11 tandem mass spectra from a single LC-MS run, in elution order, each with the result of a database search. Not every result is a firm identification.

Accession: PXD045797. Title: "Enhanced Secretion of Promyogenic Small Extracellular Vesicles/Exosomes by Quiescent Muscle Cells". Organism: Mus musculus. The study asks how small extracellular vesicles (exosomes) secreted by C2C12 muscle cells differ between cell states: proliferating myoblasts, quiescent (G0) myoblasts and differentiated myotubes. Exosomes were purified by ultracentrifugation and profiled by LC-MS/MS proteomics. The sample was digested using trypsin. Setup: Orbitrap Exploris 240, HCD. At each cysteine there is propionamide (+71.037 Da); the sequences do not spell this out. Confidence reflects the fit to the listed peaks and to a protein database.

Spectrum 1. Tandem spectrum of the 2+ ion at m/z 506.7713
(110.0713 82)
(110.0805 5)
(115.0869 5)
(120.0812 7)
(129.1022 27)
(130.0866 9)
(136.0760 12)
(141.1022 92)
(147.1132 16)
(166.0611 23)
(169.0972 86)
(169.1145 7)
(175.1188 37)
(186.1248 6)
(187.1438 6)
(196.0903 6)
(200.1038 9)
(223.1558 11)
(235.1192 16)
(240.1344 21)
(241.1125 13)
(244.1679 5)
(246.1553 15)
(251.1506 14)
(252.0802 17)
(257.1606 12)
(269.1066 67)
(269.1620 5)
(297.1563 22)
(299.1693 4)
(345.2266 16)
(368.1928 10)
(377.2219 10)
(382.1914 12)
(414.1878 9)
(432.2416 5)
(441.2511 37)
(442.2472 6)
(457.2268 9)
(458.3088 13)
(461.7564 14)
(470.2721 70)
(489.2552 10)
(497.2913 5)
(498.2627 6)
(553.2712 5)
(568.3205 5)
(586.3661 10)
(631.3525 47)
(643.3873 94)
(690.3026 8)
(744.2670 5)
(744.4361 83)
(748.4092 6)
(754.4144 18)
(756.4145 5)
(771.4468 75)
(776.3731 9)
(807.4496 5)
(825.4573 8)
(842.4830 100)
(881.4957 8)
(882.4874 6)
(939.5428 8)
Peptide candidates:
1. MHLSQIQR, fair, 80%
Observed mass: 1011.528 Da
Peaks accounted for:
110.0713: Imm-H
175.1188: y1
241.1125: a2
269.1066: b2
382.1914: b3
432.2416: y7-H2O 2+
441.2511: y7 2+
498.2627: precursor-NH3 2+
631.3525: y5
744.4361: y6
881.4957: y7

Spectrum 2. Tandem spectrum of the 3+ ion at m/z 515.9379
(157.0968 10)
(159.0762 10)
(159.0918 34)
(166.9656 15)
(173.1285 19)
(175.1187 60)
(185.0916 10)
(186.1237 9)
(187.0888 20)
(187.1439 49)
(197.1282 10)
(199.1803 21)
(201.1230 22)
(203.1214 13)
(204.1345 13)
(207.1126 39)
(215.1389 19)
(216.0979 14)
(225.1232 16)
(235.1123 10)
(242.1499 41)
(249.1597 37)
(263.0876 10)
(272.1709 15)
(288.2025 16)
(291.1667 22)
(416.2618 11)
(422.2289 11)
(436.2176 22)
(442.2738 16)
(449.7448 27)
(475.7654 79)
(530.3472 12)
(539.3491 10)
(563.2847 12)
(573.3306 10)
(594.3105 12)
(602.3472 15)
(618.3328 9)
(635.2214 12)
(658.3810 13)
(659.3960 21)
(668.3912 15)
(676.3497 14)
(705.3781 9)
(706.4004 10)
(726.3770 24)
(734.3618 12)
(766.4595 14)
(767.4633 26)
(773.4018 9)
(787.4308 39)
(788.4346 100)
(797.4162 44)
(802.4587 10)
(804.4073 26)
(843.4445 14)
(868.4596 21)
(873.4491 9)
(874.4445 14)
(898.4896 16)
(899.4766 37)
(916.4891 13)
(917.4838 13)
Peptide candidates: unidentified
Observed mass: 1544.792 Da

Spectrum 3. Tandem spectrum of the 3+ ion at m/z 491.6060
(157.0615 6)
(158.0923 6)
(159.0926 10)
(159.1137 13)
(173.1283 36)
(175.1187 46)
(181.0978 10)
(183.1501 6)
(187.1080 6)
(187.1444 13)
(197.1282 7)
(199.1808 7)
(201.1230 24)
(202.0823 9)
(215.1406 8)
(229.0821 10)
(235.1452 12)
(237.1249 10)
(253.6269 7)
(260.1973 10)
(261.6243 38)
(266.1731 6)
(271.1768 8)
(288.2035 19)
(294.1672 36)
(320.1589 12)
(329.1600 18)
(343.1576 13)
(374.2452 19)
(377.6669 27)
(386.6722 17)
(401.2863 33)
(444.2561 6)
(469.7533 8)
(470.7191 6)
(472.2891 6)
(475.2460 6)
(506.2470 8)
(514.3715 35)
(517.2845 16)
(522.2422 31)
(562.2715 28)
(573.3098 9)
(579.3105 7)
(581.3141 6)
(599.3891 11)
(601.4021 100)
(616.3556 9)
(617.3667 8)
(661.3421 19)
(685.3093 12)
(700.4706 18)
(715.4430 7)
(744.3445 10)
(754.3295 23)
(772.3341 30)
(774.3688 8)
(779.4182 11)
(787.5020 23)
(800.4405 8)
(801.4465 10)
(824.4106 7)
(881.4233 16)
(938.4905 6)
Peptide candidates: no peptide assigned
Observed mass: 1471.796 Da
A peptide near this m/z would explain some peaks: VGYVSGWGR (2+), giving y1 175.1187, b3 320.1589, y5 562.2715, y6 661.3421, y7 824.4106, y8 881.4233

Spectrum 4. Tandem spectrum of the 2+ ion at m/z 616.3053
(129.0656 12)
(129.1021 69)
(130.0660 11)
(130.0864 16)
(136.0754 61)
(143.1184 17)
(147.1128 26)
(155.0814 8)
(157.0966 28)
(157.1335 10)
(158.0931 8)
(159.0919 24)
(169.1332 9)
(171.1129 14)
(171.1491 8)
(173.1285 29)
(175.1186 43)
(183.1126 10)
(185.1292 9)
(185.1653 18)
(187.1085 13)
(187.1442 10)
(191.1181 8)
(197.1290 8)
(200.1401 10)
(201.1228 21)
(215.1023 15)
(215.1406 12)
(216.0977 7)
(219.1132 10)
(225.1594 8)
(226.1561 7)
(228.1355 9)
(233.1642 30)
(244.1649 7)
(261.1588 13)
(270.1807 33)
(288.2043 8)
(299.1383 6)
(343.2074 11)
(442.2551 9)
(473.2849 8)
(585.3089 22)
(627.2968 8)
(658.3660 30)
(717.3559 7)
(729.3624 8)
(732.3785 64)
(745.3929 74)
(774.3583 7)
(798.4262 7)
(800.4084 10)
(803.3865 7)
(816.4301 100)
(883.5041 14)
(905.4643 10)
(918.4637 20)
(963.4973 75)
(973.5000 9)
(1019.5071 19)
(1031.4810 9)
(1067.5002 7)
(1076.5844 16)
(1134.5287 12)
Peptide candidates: none found
Observed mass: 1230.596 Da
A peptide near this m/z would explain some peaks: GVLFASGQNLAR (2+), giving b2 157.0966, y1 175.1186, b3 270.1807, y4 473.2849, y6 658.3660, y7 745.3929, y8 816.4301, y9 963.4973, y10 1076.5844

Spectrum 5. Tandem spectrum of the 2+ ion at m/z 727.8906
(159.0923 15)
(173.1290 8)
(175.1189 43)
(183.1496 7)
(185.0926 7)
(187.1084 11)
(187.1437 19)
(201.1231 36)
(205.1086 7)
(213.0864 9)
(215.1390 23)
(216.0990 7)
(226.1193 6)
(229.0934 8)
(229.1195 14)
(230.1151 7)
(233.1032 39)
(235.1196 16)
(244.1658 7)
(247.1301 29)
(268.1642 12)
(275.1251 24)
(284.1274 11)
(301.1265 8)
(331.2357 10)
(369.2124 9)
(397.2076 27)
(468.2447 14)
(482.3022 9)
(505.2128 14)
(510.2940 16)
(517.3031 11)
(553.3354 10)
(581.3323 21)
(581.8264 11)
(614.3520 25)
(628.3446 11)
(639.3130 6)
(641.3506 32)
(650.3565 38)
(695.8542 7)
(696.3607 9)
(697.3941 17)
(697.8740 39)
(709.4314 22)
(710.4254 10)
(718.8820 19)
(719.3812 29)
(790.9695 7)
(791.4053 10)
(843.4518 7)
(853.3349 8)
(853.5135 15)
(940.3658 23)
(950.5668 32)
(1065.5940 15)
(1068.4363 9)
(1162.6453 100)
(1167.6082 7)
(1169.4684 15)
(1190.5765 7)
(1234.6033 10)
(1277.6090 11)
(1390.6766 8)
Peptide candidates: no peptide assigned
Observed mass: 1453.767 Da

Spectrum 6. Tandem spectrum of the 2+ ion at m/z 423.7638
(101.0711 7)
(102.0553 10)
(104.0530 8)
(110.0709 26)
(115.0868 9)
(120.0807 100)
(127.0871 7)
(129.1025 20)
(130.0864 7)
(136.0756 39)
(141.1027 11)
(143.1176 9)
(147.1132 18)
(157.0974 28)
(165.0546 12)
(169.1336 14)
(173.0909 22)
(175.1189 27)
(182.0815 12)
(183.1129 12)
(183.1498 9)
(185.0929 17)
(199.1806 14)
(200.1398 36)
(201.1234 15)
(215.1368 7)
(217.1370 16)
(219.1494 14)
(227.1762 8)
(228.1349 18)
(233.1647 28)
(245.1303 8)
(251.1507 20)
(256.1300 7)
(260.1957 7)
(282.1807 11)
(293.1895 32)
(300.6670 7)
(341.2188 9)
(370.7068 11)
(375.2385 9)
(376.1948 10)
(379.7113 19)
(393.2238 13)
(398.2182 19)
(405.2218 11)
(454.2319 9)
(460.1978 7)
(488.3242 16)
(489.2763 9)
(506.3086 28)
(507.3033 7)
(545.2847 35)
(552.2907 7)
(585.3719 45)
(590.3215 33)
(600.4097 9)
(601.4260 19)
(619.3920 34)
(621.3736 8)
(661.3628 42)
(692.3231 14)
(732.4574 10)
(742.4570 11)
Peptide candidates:
1. NLLLAFR, tentative, 40%
Observed mass: 845.513 Da
Peaks accounted for:
120.0807: Imm-F
175.1189: y1
200.1398: a2
228.1349: b2
341.2188: b3
376.1948: y3-NH3
393.2238: y3
506.3086: y4
619.3920: y5

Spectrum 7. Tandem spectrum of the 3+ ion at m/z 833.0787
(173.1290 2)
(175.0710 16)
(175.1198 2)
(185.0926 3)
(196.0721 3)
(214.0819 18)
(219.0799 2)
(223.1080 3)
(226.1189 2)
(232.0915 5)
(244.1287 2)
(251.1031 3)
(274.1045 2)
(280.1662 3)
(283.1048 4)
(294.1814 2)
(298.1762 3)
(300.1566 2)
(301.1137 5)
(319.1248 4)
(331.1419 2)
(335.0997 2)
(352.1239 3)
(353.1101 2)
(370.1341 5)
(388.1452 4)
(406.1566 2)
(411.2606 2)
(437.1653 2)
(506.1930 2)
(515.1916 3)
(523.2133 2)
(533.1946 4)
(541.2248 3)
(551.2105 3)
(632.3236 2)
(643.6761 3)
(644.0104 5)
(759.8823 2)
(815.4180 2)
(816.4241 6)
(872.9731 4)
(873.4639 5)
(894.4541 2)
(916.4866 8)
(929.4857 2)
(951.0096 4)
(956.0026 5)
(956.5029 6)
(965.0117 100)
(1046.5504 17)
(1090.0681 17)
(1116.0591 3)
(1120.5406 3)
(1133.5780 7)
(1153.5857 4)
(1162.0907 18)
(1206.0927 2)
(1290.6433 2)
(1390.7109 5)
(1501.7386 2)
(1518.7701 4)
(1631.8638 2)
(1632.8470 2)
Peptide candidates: no reliable match
Observed mass: 2496.214 Da

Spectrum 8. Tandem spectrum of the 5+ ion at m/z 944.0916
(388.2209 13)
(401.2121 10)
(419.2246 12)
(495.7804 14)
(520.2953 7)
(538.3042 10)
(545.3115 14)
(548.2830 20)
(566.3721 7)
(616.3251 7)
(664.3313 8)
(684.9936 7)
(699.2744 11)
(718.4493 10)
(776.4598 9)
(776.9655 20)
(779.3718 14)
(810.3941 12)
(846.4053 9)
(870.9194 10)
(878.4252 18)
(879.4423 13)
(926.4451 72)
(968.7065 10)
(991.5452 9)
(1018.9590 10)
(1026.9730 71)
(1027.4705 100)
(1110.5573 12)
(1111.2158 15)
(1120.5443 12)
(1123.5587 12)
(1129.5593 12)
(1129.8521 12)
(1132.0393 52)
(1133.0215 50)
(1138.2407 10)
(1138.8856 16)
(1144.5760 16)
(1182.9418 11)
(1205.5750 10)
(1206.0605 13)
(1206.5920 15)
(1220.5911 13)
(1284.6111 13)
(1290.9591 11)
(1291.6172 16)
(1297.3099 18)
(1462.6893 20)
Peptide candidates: no reliable match
Observed mass: 4715.422 Da

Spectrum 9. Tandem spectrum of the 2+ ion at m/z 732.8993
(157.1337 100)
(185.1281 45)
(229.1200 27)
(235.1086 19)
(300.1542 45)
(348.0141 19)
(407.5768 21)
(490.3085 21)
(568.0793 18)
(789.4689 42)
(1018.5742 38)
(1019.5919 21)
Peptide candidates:
1. ALDFTQWLMVLK, good, 90%
Observed mass: 1463.784 Da
Order not fixed by the main ion series: A1-L2, T5-Q6, W7-L8, M9-K12
Peaks accounted for:
157.1337: a2
185.1281: b2
229.1200: int LD
300.1542: b3
490.3085: y4
789.4689: y6
1018.5742: y8

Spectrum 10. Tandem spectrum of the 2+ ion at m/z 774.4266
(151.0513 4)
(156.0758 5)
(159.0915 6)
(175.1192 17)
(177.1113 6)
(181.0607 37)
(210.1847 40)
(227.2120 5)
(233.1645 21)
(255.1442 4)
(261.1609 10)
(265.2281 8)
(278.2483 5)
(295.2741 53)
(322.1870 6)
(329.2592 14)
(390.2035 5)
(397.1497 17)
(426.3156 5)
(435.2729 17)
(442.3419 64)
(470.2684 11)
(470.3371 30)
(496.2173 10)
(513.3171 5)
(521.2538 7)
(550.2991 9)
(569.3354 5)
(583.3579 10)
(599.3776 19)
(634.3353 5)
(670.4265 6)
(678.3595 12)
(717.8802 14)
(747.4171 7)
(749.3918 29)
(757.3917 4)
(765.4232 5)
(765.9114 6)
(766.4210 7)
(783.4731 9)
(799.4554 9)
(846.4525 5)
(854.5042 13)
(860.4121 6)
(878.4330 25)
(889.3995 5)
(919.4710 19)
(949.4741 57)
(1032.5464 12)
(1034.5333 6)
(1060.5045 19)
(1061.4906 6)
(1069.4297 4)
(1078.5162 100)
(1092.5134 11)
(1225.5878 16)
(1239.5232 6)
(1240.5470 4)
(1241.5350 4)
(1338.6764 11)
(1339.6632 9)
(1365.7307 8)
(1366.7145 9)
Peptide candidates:
1. LKTLVDEENAFLR, fair, 65%
Observed mass: 1546.839 Da
Peaks accounted for:
175.1192: y1
435.2729: y3
678.3595: b12-H2O 2+
717.8802: y12 2+
749.3918: y6
765.4232: precursor-H2O 2+
765.9114: precursor-NH3 2+
799.4554: b7
860.4121: y7-H2O
878.4330: y7
1092.5134: y9

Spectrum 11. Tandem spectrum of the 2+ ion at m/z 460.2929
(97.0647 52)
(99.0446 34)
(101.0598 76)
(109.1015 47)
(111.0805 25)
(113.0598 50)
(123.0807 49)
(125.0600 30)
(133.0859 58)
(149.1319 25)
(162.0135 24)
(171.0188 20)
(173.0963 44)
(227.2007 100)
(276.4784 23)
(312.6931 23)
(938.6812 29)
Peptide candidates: unknown
Observed mass: 918.571 Da